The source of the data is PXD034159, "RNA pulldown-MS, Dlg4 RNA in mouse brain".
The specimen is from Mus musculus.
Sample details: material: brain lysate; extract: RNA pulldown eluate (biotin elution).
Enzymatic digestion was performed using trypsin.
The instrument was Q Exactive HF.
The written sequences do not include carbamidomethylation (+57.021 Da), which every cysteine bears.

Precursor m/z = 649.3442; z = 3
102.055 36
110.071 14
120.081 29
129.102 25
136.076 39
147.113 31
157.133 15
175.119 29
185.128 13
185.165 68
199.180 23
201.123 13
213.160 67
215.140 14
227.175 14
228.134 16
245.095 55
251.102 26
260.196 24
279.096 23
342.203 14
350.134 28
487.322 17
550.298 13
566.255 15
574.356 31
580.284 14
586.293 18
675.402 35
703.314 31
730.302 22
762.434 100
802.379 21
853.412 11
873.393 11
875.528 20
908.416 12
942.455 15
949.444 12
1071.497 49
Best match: VLEPM(+15.99)PSTAEISTSGAVLK
P(correct): 0.99
Close rivals: -
Modifications: oxidation on M5
Molecular formula: C84H144N20O30S
Precursor mass error: +1.5 ppm
Protein's organism: Mus musculus
Stretches of unproven order: V1-L2, P4-M5, P6-A9, G15-V17
Fragment ions:
* 102.055 = imm. E
* 129.102 = y1-H2O
* 147.113 = y1
* 185.165 = a2
* 201.123 = IS internal
* 213.160 = b2
* 228.134 = GAV internal
* 245.095 = PM(+15.99) internal
* 260.196 = y2
* 342.203 = b3
* 487.322 = y5
* 574.356 = y6
* 586.293 = b5
* 675.402 = y7
* 762.434 = y8
* 853.412 = b8-H2O
* 875.528 = y9
* 942.455 = b9
* 1071.497 = b10